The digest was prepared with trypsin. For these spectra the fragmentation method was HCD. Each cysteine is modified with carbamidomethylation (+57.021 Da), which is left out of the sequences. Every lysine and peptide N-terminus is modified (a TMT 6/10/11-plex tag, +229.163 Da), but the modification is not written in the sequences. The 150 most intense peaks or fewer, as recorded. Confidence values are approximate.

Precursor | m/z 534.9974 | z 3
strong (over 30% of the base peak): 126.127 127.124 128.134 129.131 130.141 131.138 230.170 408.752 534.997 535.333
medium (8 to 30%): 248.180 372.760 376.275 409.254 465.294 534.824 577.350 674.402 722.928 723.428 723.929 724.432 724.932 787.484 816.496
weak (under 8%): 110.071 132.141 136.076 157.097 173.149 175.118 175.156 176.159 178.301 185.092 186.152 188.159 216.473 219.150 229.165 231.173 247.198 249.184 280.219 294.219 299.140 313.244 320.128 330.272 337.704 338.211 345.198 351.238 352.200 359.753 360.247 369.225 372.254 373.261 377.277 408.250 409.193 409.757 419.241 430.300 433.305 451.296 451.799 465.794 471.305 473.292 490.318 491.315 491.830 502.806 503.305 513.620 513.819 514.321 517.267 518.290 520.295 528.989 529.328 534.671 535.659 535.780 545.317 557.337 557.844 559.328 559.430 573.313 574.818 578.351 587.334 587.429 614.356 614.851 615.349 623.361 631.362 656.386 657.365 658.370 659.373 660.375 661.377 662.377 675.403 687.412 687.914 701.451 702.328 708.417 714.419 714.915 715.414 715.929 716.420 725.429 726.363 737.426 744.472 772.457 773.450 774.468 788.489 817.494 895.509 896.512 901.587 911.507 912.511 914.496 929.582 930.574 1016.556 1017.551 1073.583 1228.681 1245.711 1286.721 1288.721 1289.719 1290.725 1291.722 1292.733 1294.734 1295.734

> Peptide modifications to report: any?
Modifications to report: none.

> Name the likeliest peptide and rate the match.
KGGDLPSNK [99%]

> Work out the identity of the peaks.
- 408.752: b4++
- 535.333: p+++ isotope
- 534.997: p+++
- 131.138: reporter
- 230.170: tag ion
- 130.141: reporter
- 127.124: reporter
- 128.134: reporter
- 126.127: reporter
- 129.131: reporter
- 409.254: b4++ isotope
- 674.402: y4
- 816.496: b4
- 577.350: y3
- 376.275: y1
- 787.484: y5
- 465.294: b5++
- 490.318: y2
- 675.403: y4 isotope
- 929.582: b5
- 465.794: b5++ isotope
- 817.494: b4 isotope
- 788.489: y5 isotope
- 337.704: y4++
- 513.819: b6++
- 231.173: tag ion isotope
- 1016.556: y8
- 377.277: y1 isotope
- 614.356: b8++
- 578.351: y3 isotope
- 351.238: b3++
- 557.337: b7++
- 294.219: b1++
- 514.321: b6++ isotope
- 473.292: y2-NH3
- 901.587: a5
- 587.429: b1
- 157.097: internal-PS-CO
- 656.386: y4-H2O
- 409.757: b4++ 2nd isotope
- 132.141: reporter isotope
- 559.430: a1
- 1017.551: y8 isotope
- 557.844: b7++ isotope
- 185.092: internal-PS
- 528.989: p-H2O+++

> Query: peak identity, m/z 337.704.
That peak, m/z 337.704, is y4++: the last 4 residues (PSNK), charge 2+.